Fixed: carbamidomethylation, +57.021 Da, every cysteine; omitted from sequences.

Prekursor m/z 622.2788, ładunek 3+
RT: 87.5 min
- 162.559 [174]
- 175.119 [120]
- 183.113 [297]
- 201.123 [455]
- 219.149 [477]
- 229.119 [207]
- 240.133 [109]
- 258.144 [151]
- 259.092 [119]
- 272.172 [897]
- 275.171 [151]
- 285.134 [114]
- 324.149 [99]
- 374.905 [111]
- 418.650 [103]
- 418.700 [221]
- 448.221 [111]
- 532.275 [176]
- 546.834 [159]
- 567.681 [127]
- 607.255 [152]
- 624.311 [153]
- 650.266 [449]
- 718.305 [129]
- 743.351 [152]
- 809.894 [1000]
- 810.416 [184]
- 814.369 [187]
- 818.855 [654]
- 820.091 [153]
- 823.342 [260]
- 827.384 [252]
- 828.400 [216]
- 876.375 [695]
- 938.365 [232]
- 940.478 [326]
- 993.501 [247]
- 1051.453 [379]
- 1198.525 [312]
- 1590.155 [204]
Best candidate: LDATEHFLDCMEQQK (almost certain, 99%)
Modified residues: only the fixed ones; Monoisotopic mass: 1863.8131 Da; Explained intensity: 36%; Backbone bonds with an ion: 8 of 14; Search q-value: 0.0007; Protein: Voltage-dependent P/Q-type calcium channel subunit alpha-1A (cacna1aa, A0A6P6JNM7); Location: 803-817; Neutral mass: 1863.815 Da; Order not fixed by the main ion series: A3-H6, C10-M11, E12-Q13, Q14-K15
Peak identities: {"y2": 275.171, "y4": 532.275, "y6": 823.342, "y7": 938.365, "y8": 1051.453, "y9": 1198.525, "y13++": 818.855, "y14++": 876.375, "b2": 229.119, "b7": 814.369, "y2-NH3": 258.144, "a2": 201.123}

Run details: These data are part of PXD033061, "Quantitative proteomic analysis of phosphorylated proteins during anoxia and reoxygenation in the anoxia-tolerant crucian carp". Sample source (organism): Carassius carassius. Brain tissue lysed, acetone-precipitated, reduced, alkylated and trypsin-digested; phosphopeptides enriched on TiO2; nano-LC C18 50 cm, 180 min gradient; Q Exactive data-dependent top-10 HCD, label-free quantitation. Recorded for this sample: material: brain; extract: phosphopeptides (TiO2 enrichment). Enzymatic digestion was performed using trypsin. MS instrument: Q Exactive.